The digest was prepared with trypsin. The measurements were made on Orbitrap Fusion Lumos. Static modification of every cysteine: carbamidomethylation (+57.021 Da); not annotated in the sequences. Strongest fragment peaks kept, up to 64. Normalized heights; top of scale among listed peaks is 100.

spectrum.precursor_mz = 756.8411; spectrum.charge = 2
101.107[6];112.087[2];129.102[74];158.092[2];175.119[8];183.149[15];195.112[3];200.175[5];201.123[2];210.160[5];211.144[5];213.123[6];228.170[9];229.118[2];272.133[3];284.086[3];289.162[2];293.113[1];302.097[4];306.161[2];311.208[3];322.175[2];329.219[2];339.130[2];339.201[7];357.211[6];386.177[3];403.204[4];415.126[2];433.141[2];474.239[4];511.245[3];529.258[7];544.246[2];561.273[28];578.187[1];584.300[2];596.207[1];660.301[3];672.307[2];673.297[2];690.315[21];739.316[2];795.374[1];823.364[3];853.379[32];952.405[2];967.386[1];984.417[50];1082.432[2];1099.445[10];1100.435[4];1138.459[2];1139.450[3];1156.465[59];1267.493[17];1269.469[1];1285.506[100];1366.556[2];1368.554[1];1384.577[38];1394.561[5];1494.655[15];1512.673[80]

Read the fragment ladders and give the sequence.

The precursor ion at m/z 756.8411 carries charge 2+, so its neutral mass is 1511.668 Da.

Here is the y series, read from the C-terminus and starting from water plus a proton (19.018):
y1 175.119: +156.101 = R
y2 289.162: +114.043 = N
y3 403.204: +114.042 = N
y4 474.239: +71.035 = A
y5 561.273: +87.034 = S
y6 690.315: +129.042 = E
y7 853.379: +163.064 = Y
y8 984.417: +131.038 = M
y9 1099.445: +115.028 = D
y10 1156.465: +57.020 = G
y11 1285.506: +129.041 = E
y12 1384.577: +99.071 = V
MH+ minus the last y ion: 128.10 = K

From the N-terminus, the b series, with one proton (1.007) as its origin:
b2 228.170: +227.163 = a gap, perhaps K + V
b3 357.211: +129.041 = E
b5 529.258: +172.047 = a gap, perhaps D + G
b6 660.301: +131.043 = M
b7 823.364: +163.063 = Y
b8 952.405: +129.041 = E

The matching peptide is KVEGDMYESANNR; 1511.667 Da is its calculated mass.

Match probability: 99%
Ions assigned: a1 at 101.107 | imm. R-NH3 at 112.087 | y1-NH3 at 158.092 | y1 at 175.119 | a2 at 200.175 | internal VE-CO at 201.123 | b2-H2O at 210.160 | b2-NH3 at 211.144 | b2 at 228.170 | internal VE at 229.118 | y2-NH3 at 272.133 | internal EGD-H2O at 284.086 | y2 at 289.162 | internal YE at 293.113 | internal EGD at 302.097 | a3 at 329.219 | b3-H2O at 339.201 | b3 at 357.211 | y3-NH3 at 386.177 | y3 at 403.204 | internal EGDM at 433.141 | y4 at 474.239 | b5-H2O at 511.245 | b5 at 529.258 | y5-NH3 at 544.246 | y5 at 561.273 | b6 at 660.301 | y6-H2O at 672.307 | y6 at 690.315 | a7 at 795.374 | b7 at 823.364 | y7 at 853.379 | b8 at 952.405 | y8-NH3 at 967.386 | y8 at 984.417 | y9 at 1099.445 | y10-H2O at 1138.459 | y10-NH3 at 1139.450 | y10 at 1156.465 | y11-H2O at 1267.493 | y11 at 1285.506 | y12-H2O at 1366.556 | y12 at 1384.577 | parent at 1512.673